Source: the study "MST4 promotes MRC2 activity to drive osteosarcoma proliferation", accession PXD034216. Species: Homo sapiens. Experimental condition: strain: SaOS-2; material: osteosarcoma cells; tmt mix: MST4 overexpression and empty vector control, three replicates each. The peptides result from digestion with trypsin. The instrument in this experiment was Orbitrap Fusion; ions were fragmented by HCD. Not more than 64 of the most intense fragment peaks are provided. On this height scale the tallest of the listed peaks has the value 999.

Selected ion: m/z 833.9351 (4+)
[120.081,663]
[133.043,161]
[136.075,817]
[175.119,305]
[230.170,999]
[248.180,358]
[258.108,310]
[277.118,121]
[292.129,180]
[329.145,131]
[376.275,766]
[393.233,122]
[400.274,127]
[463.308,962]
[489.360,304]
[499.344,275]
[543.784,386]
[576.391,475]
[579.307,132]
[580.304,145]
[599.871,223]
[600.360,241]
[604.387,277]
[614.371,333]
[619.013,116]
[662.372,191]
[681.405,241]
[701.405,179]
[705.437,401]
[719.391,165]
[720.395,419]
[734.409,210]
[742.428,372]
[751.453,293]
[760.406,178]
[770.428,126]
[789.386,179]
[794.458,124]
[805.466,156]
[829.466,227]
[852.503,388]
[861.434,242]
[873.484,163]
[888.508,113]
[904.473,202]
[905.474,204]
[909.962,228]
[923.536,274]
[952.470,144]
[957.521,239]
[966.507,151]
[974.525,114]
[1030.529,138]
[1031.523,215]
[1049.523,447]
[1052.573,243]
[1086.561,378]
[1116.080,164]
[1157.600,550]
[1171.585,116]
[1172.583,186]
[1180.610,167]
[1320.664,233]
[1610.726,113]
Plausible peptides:
- [TMT6plex]-ELQTC[Carbamidomethyl]LQGLELGAAEK[TMT6plex]EEDYHTALR	90%
Modifications: a TMT 6/10/11-plex tag on the N-terminus, carbamidomethylation on C5 and a TMT 6/10/11-plex tag on K16
Elemental formula: C138[13C]8H236N36[15N]2O48S
Precursor error: -0.3 ppm
Share of listed intensity explained: 22%
Cleavages seen: 9 of 24
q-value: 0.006
From protein: FYVE and coiled-coil domain-containing protein 1 (FYCO1, Q9BQS8)
Observed mass: 3331.711 Da
Peaks accounted for: Imm-C(cam) = 133.043, Imm-Y = 136.075, y1 = 175.119, cleaved tag = 230.170, b3 = 600.360, b4 = 701.405, y6 = 760.406, b5 = 861.434, y14^2+ = 909.962, y15^2+ = 966.507, b6 = 974.525, y18^2+ = 1116.080, y19-NH3^2+ = 1171.585